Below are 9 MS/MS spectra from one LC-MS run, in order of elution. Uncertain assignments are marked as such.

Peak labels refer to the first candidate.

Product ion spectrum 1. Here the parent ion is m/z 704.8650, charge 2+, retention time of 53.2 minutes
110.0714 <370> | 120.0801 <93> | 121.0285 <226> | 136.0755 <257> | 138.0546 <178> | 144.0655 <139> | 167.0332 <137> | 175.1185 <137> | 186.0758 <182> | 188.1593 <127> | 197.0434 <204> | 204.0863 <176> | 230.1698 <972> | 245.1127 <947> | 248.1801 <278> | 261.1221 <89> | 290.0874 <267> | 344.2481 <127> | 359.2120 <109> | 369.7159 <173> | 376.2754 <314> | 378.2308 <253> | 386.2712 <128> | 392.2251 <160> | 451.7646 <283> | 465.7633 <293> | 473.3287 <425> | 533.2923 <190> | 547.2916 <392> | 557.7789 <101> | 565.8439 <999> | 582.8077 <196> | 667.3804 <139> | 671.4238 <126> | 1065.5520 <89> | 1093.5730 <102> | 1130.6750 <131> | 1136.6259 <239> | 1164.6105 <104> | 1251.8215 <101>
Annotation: y2 at 245.1127, b1 at 386.2712, b4^2 at 392.2251, b5^2 at 465.7633, b6 at 1093.5730, b6^2 at 547.2916, b7 at 1164.6105, b7^2 at 582.8077, immonium H at 110.0714, immonium F at 120.0801, immonium Y at 136.0755, whole tag at 230.1698
Matches:
* [+229.1629]-RHPYFYAPE | almost certain, 98%
Modified residues: a TMT 6/10/11-plex tag on the N-terminus | Chemical formula: C65[13C]4H94N15[15N]O16 | Bonds covered: 5 of 8

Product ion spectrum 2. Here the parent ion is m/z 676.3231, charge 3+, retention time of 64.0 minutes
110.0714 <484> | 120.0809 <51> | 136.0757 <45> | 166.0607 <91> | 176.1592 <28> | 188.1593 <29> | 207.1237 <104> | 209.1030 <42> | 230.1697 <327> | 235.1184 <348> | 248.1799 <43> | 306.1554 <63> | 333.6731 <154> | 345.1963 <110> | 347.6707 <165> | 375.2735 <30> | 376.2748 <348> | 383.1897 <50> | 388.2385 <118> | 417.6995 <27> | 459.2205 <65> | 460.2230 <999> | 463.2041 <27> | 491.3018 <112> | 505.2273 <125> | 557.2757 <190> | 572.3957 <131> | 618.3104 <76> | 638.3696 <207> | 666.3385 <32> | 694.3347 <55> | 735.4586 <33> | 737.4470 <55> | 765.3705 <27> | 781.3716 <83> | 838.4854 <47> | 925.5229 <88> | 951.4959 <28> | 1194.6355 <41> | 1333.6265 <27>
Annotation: y1 at 376.2748, y2 at 491.3018, y3 at 638.3696, y5 at 838.4854, y6 at 925.5229, b1 at 345.1963, b2 at 460.2230, int(HA) at 209.1030, immonium H at 110.0714, immonium F at 120.0809, immonium Y at 136.0757, whole tag at 230.1697
Matches:
* [+229.1629]-DDQ[-17.0265]HAC[+57.0215]YSTVFDK[+229.1629] | more likely than not, 70%

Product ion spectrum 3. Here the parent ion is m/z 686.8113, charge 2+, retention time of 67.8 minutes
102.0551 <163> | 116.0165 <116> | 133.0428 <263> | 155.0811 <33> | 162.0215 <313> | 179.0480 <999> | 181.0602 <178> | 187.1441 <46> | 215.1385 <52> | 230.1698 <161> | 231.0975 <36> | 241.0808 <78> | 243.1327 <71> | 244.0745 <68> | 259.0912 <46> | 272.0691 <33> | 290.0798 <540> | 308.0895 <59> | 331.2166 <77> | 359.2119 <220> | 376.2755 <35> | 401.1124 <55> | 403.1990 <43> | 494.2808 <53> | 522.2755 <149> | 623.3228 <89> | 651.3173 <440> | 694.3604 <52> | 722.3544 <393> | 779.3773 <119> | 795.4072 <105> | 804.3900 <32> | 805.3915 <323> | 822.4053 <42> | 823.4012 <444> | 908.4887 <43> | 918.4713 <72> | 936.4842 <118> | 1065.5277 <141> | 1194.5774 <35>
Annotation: y1 at 179.0480, y2 at 308.0895, b1 at 359.2119, b2 at 522.2755, b3 at 651.3173, b4 at 722.3544, b5 at 823.4012, b6 at 936.4842, b7 at 1065.5277, b8 at 1194.5774, y2-H2O at 290.0798, b5-H2O at 805.3915, b6-H2O at 918.4713, a1 at 331.2166, a2 at 494.2808, a3 at 623.3228, a4 at 694.3604, a5 at 795.4072, a6 at 908.4887, int(TL-CO) at 187.1441, int(TL) at 215.1385, int(EE-CO) at 231.0975, int(EE-H2O) at 241.0808, int(LE) at 243.1327, int(EE) at 259.0912, immonium E at 102.0551, immonium C(cam) at 133.0428, whole tag at 230.1698
Matches:
* [+229.1629]-EYEATLEEC[+57.0215] | almost certain, 99%
Modified residues: a TMT 6/10/11-plex tag on the N-terminus and carbamidomethylation on C9 | Chemical formula: C55[13C]4H90N11[15N]O23S | Bonds covered: 8 of 8

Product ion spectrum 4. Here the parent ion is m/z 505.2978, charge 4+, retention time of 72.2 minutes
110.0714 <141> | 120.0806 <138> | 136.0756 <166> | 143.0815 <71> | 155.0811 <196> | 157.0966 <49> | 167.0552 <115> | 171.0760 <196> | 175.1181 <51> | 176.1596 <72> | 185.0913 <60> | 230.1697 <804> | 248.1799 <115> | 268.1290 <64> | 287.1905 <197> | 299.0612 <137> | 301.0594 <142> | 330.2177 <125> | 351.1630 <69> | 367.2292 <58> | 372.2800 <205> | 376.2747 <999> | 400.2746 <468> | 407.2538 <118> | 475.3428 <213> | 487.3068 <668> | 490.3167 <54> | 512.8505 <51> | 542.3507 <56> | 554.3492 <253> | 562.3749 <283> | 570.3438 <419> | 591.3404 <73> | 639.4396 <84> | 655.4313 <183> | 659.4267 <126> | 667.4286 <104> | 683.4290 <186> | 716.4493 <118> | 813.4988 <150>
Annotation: y1 at 376.2747, y2 at 475.3428, y3 at 562.3749, y4 at 659.4267, y4^2 at 330.2177, y5 at 716.4493, y6 at 813.4988, y6^2 at 407.2538, y10^2 at 591.3404, b1 at 287.1905, b2 at 400.2746, b4 at 570.3438, b5 at 683.4290, a2 at 372.2800, a4 at 542.3507, a5 at 655.4313, int(P[+15.9949]G-CO) at 143.0815, int(PG) at 155.0811, int(PS-CO) at 157.0966, int(P[+15.9949]G) at 171.0760, int(PS) at 185.0913, int(GPP[+15.9949]) at 268.1290, whole tag at 230.1697
Matches:
* [+229.1629]-GIP[+15.9949]GLPGPP[+15.9949]GTPGPSVK[+229.1629] | about even, 45%
* [+229.1629]-GIP[+15.9949]GLP[+15.9949]GPPGTPGPSVK[+229.1629] | less likely, 15%
* [+229.1629]-GIPGLP[+15.9949]GPP[+15.9949]GTPGPSVK[+229.1629] | less likely, 5%

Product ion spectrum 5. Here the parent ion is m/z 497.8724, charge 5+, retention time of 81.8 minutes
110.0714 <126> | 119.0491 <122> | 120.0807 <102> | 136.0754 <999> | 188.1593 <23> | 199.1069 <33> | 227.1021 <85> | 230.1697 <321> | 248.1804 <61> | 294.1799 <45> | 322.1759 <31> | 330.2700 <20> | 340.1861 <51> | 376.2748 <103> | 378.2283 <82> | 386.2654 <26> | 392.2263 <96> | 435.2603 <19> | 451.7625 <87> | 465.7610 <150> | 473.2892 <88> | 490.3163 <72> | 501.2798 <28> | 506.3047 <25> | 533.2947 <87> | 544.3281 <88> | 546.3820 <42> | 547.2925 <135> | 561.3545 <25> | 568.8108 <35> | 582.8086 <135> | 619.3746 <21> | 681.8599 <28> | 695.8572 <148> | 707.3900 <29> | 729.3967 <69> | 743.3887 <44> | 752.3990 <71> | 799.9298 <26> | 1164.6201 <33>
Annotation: -
Matches: unknown

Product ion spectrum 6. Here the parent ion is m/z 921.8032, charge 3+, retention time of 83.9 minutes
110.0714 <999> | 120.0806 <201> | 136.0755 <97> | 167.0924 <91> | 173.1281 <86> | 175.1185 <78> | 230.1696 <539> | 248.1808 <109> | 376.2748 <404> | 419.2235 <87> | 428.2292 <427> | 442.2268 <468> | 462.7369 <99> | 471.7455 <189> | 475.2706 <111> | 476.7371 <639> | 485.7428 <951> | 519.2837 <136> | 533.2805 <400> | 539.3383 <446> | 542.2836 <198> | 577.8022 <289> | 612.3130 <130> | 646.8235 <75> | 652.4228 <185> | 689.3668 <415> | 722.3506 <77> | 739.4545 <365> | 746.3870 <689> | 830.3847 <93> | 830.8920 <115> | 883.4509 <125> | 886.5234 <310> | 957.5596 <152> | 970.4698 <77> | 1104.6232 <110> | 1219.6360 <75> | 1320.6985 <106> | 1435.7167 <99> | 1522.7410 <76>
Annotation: y1 at 376.2748, y2 at 539.3383, y3 at 652.4228, y4 at 739.4545, y5 at 886.5234, y6 at 957.5596, y7 at 1104.6232, y9 at 1320.6985, y10 at 1435.7167, b3 at 475.2706, b5 at 689.3668, b6 at 746.3870, b7 at 883.4509, b7^2 at 442.2268, b8 at 970.4698, b8^2 at 485.7428, b9^2 at 542.2836, b10^2 at 577.8022, b13^2 at 722.3506, b15^2 at 830.3847, b8-H2O^2 at 476.7371, b9-H2O^2 at 533.2805, b11-H2O^2 at 612.3130, immonium H at 110.0714, immonium F at 120.0806, immonium Y at 136.0755, whole tag at 230.1696, b15^2 M+1 at 830.8920
Matches:
* [+229.1629]-GTSVDGHSLASSN[+0.9840]TDFAFSLYK[+229.1629] | highly likely, 95%
Modified residues: a TMT 6/10/11-plex tag on the N-terminus, deamidation on N13 and a TMT 6/10/11-plex tag on K22 | Chemical formula: C117[13C]8H189N27[15N]2O41 | Bonds covered: 16 of 21

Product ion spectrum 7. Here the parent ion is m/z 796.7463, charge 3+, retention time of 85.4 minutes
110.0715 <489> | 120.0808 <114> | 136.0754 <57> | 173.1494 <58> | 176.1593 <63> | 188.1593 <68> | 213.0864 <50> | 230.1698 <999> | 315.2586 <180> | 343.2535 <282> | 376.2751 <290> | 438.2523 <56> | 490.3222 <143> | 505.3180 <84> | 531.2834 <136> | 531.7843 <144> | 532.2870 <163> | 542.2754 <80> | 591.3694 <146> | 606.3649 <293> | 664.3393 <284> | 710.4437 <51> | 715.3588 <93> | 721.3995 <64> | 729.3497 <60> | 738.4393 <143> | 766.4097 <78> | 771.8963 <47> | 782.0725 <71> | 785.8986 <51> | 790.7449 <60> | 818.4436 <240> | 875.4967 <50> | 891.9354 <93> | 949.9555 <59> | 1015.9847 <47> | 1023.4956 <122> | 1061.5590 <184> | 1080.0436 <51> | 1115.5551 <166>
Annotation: -
Matches: unidentified

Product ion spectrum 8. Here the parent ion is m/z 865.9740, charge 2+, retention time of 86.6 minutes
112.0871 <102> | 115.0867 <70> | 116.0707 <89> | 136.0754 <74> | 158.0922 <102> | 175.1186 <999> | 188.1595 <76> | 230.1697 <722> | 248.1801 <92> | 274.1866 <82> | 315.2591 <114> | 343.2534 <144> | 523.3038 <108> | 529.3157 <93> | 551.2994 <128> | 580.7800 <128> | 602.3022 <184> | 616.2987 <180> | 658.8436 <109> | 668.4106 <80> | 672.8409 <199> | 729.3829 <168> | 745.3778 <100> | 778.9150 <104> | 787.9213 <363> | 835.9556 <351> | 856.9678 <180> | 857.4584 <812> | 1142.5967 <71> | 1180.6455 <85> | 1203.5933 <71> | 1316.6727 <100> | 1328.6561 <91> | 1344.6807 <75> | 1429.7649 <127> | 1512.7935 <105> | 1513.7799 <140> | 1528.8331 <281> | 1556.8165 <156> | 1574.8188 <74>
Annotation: y1 at 175.1186, y2 at 274.1866, y10 at 1180.6455, b1 at 343.2534, b3 at 551.2994, b10 at 1344.6807, b12 at 1556.8165, y1-NH3 at 158.0922, y6-NH3 at 668.4106, a1 at 315.2591, a3 at 523.3038, a10 at 1316.6727, a12 at 1528.8331, prec-H2O^2 at 856.9678, prec-NH3^2 at 857.4584, immonium R-NH3 at 112.0871, immonium Y at 136.0754, whole tag at 230.1697
Matches:
* [+229.1629]-LGEYGFQNALIVR plus a sodium ion in place of a proton (+21.982 Da), site not determined | about even, 40%

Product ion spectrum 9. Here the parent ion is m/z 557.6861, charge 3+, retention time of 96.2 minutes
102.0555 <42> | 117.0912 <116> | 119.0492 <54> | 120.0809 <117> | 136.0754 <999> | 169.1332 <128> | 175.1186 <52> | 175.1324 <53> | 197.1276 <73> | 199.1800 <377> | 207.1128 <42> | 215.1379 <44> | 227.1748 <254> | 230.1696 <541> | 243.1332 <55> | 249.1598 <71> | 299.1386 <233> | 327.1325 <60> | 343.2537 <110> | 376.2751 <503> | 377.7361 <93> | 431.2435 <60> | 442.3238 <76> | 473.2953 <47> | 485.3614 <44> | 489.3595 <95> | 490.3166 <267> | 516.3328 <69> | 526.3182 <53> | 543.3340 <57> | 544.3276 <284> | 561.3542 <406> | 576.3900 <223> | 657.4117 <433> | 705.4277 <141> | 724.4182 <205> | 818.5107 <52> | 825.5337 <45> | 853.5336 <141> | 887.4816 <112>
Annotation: -
Matches: unassigned

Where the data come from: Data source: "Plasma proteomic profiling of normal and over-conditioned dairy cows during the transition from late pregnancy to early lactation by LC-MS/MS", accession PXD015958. Source species: Bos taurus. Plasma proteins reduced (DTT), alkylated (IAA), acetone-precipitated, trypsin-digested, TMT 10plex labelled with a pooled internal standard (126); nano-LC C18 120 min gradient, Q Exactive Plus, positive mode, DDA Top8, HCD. Experimental condition: strain: Holstein; material: blood plasma. Cleavage enzyme: trypsin. These spectra were measured on Q Exactive Plus.